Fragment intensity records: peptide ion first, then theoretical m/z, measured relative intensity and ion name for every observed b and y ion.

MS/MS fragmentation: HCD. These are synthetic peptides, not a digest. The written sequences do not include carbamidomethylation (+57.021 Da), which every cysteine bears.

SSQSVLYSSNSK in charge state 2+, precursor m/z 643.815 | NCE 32
#1 147.1128   0.03 y1
#2 175.0713   0.10 b2
#3 234.1448   0.09 y2
#4 303.1299   0.10 b3
#5 343.1612   0.03 y6 2+
#6 348.1878   0.11 y3
#7 390.1619   0.14 b4
#8 435.2198   0.21 y4
#9 489.2303   0.05 b5
#10 522.2518   0.55 y5
#11 602.3144   0.03 b6
#12 685.3151   0.72 y6
#13 798.3992   1.00 y7
#14 897.4677   0.27 y8
#15 984.4996   0.47 y9
#16 1112.5582   0.04 y10

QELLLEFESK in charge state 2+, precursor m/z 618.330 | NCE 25
#1 147.1128   0.08 y1
#2 234.1448   0.20 y2
#3 258.1085   0.25 b2
#4 363.1874   0.06 y3
#5 371.1925   0.20 b3
#6 433.2369   0.04 y7 2+
#7 484.2766   0.07 b4
#8 489.7790   0.06 y8 2+
#9 510.2558   0.30 y4
#10 597.3607   0.02 b5
#11 639.2985   0.66 y5
#12 752.3825   1.00 y6
#13 865.4666   0.45 y7
#14 873.4716   0.01 b7
#15 978.5506   0.40 y8
#16 1002.5142   0.01 b8
#17 1107.5933   0.04 y9

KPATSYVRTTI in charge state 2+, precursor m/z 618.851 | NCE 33
#1 132.1019   0.01 y1
#2 226.1550   0.12 b2
#3 233.1496   0.02 y2
#4 297.1921   0.05 b3
#5 398.2398   0.04 b4
#6 485.2718   0.01 b5
#7 490.2984   0.05 y4
#8 553.3036   0.06 b10 2+
#9 554.8035   0.24 y10 2+
#10 589.3668   0.08 y5
#11 648.3351   0.02 b6
#12 747.4036   0.01 b7
#13 752.4301   0.12 y6
#14 839.4622   0.26 y7
#15 940.5098   0.50 y8
#16 1011.5469   0.56 y9
#17 1108.5997   1.00 y10

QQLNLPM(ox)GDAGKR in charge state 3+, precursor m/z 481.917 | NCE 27
#1 175.1190   0.04 y1
#2 216.1399   0.03 y4 2+
#3 257.1244   0.04 b2
#4 302.1641   0.05 y6 2+
#5 360.2354   0.02 y3
#6 370.2085   0.01 b3
#7 375.6818   0.03 y7 2+
#8 424.2082   1.00 y8 2+
#9 431.2725   0.08 y4
#10 480.7502   0.23 y9 2+
#11 484.2514   0.03 b4
#12 537.7717   0.17 y10 2+
#13 546.2994   0.03 y5
#14 594.3137   0.21 y11 2+
#15 597.3355   0.05 b5
#16 603.3209   0.19 y6
#17 635.3165   0.02 b12 2+
#18 658.3430   0.04 y12 2+
#19 750.3563   0.06 y7
#20 847.4091   0.14 y8

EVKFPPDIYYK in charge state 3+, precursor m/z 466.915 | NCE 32
#1 147.1128   0.56 y1
#2 229.1183   0.17 b2
#3 293.6654   0.05 y4 2+
#4 310.1761   0.95 y2
#5 357.2133   0.10 b3
#6 399.7053   0.10 y6 2+
#7 448.2316   0.24 y7 2+
#8 473.2395   1.00 y3
#9 504.2816   0.46 b4
#10 586.3235   0.56 y4
#11 601.3344   0.12 b5
#12 701.3505   0.63 y5
#13 798.4033   0.73 y6
#14 813.4141   0.05 b7
#15 895.4560   0.22 y7
#16 1042.5244   0.05 y8

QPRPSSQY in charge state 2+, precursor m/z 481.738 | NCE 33
#1 182.0812   1.00 y1
#2 240.1399   0.06 b4 2+
#3 283.6559   0.08 b5 2+
#4 310.1397   0.04 y2
#5 391.2012   0.32 b7 2+
#6 566.3045   0.57 b5
#7 581.2566   0.05 y5
#8 653.3365   0.65 b6
#9 737.3577   0.10 y6
#10 781.3951   0.60 b7
#11 834.4105   0.07 y7

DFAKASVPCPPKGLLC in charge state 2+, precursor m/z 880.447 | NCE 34
#1 179.0485   0.20 y1
#2 263.1026   0.28 b2
#3 292.1326   0.08 y2
#4 334.1397   0.14 b3
#5 462.2381   0.07 y4
#6 533.2719   0.23 b5
#7 590.3331   0.04 y5
#8 614.3149   0.02 y11 2+
#9 620.3038   0.14 b6
#10 678.3425   0.03 b13 2+
#11 687.3858   0.11 y6
#12 713.8809   0.03 y13 2+
#13 719.3723   0.11 b7
#14 734.8845   0.01 b14 2+
#15 749.3995   0.02 y14 2+
#16 784.4386   1.00 y7
#17 791.4265   0.01 b15 2+
#18 944.4692   0.04 y8
#19 976.4557   0.05 b9
#20 1041.5220   0.43 y9
#21 1140.5905   0.04 y10
#22 1227.6224   0.05 y11
#23 1298.6595   0.07 y12

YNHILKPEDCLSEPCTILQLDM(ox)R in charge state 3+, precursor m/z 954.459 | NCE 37
#1 175.1190   0.10 y1
#2 278.1135   0.05 b2
#3 322.1544   0.35 y2
#4 415.1725   1.00 b3
#5 437.1813   0.09 y3
#6 498.2691   0.02 b8 2+
#7 528.2565   0.48 b4
#8 550.2654   0.11 y4
#9 555.7825   0.03 b9 2+
#10 631.8152   0.06 y10 2+
#11 635.7979   0.04 b10 2+
#12 641.3406   0.31 b5
#13 678.3239   0.17 y5
#14 696.3365   0.02 y11 2+
#15 735.8559   0.02 b12 2+
#16 769.4355   0.07 b6
#17 791.4080   0.21 y6
#18 866.4883   0.01 b7
#19 904.4921   0.10 y7
#20 995.5309   0.02 b8
#21 1005.5397   0.11 y8
#22 1110.5579   0.02 b9
#23 1165.5704   0.05 y9
#24 1262.6232   0.15 y10
#25 1270.5885   0.01 b10
#26 1383.6726   0.02 b11
#27 1391.6658   0.01 y11
#28 1478.6978   0.02 y12
#29 1599.7472   0.04 b13

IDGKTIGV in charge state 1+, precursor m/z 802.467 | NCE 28
#1 286.1397   0.05 b3
#2 414.2347   0.45 b4
#3 515.2824   0.90 b5
#4 574.3559   0.32 y6
#5 628.3665   1.00 b6
#6 685.3879   0.61 b7
#7 689.3828   0.14 y7

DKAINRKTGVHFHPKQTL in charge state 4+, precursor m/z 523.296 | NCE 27
#1 502.2759   0.40 b13 3+
#2 586.3559   0.40 y5
#3 592.6724   0.20 y15 3+
#4 616.3515   1.00 y16 3+
#5 620.0114   0.40 b16 3+
#6 653.6939   0.40 b17 3+

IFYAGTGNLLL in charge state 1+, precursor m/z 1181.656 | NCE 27
#1 261.1598   0.06 b2
#2 424.2231   0.16 b3
#3 495.2602   0.08 b4
#4 653.3293   0.05 b6
#5 687.4036   0.16 y7
#6 758.4407   0.11 y8
#7 824.3937   0.48 b8
#8 921.5040   0.08 y9
#9 937.4778   1.00 b9
#10 1050.5619   0.24 b10

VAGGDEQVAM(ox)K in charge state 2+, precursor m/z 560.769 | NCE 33
#1 147.1128   0.16 y1
#2 171.1128   0.67 b2
#3 228.1343   0.08 b3
#4 285.1557   0.02 b4
#5 294.1482   0.26 y2
#6 365.1853   0.48 y3
#7 400.1827   0.03 b5
#8 418.6945   0.02 y7 2+
#9 447.2053   0.04 y8 2+
#10 464.2537   0.26 y4
#11 475.7160   0.05 y9 2+
#12 511.2346   0.06 y10 2+
#13 529.2253   0.03 b6
#14 592.3123   0.17 y5
#15 657.2839   0.12 b7
#16 721.3549   0.18 y6
#17 756.3522   0.02 b8
#18 836.3818   0.11 y7
#19 893.4033   0.16 y8
#20 950.4247   1.00 y9
#21 1021.4619   0.40 y10

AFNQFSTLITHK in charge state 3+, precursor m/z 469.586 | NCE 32
#1 147.1128   0.18 y1
#2 219.1128   0.45 b2
#3 249.6554   0.07 y4 2+
#4 284.1717   0.71 y2
#5 306.1974   0.02 y5 2+
#6 333.1557   0.10 b3
#7 356.7213   0.04 y6 2+
#8 385.2194   1.00 y3
#9 400.2372   0.07 y7 2+
#10 461.2143   0.17 b4
#11 473.7715   0.11 y8 2+
#12 498.3035   0.85 y4
#13 537.8007   0.08 y9 2+
#14 594.8222   0.17 y10 2+
#15 608.2827   0.11 b5
#16 611.3875   0.55 y5
#17 712.4352   0.55 y6
#18 799.4672   0.99 y7
#19 946.5356   0.95 y8
#20 1074.5942   0.04 y9